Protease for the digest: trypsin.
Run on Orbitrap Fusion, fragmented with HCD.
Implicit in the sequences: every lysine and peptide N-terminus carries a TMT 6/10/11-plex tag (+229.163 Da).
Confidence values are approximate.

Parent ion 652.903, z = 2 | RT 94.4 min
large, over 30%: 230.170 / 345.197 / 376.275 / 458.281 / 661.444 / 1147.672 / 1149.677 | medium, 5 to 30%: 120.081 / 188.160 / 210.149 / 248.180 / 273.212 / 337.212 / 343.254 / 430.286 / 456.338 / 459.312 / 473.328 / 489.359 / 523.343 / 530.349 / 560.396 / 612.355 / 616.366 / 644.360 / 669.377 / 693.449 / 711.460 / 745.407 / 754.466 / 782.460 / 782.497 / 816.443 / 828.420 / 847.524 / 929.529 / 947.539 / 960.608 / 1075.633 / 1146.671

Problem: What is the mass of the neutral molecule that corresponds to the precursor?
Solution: With 1.00728 as the proton mass, (m/z − 1.00728) × 2 = 1303.791 Da.

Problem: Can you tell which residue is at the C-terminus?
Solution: It is lysine (K).

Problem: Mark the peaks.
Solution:
ion	m/z
tag ion	230.170
b1	345.197
y1	376.275
a2	430.286
b2	458.281
y2	489.359
y3	560.396
a3	616.366
b3	644.360
y4	661.444
b4	745.407
b5	816.443
y5	847.524
b6	929.529
y6	960.608

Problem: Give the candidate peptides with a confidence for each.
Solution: DLWTALK [0.99]

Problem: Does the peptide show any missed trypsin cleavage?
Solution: Missed cleavages: none.

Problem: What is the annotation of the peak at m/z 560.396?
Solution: m/z 560.396: y3, the last 3 residues (ALK), charge 1+.

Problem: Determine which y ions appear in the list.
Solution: y1, y2, y3, y4, y5 and y6.